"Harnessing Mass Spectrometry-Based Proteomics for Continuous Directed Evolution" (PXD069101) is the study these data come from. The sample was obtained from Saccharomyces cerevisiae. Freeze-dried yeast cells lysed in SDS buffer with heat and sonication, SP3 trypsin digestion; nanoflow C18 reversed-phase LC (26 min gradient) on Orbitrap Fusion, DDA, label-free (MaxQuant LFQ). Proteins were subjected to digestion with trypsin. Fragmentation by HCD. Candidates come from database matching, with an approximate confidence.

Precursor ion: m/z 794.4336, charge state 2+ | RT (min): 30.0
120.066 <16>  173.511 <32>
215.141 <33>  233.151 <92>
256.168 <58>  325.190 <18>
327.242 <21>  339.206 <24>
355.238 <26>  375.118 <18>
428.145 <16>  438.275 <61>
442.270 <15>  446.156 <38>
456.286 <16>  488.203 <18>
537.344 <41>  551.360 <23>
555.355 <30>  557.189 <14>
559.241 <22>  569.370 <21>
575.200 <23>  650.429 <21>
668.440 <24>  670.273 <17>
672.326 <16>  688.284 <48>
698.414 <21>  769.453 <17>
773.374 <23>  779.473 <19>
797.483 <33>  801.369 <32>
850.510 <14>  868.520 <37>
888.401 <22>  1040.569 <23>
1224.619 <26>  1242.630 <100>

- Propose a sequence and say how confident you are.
  VGVVSILEAGDSDILT - confident, 99%

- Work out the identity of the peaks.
  120.066 (y(1)); 215.141 (y(2)-H2O); 233.151 (y(2)); 256.168 (b(3)); 327.242 (a(4)); 355.238 (b(4)); 375.118 (internal GDSD); 442.270 (b(5)); 537.344 (b(6)-H2O); 555.355 (b(6)); 650.429 (b(7)-H2O); 668.440 (b(7)); 773.374 (y(8)-H2O); 779.473 (b(8)-H2O); 797.483 (b(8)); 850.510 (b(9)-H2O); 868.520 (b(9)); 1040.569 (b(11)); 1224.619 (b(13)-H2O); 1242.630 (b(13))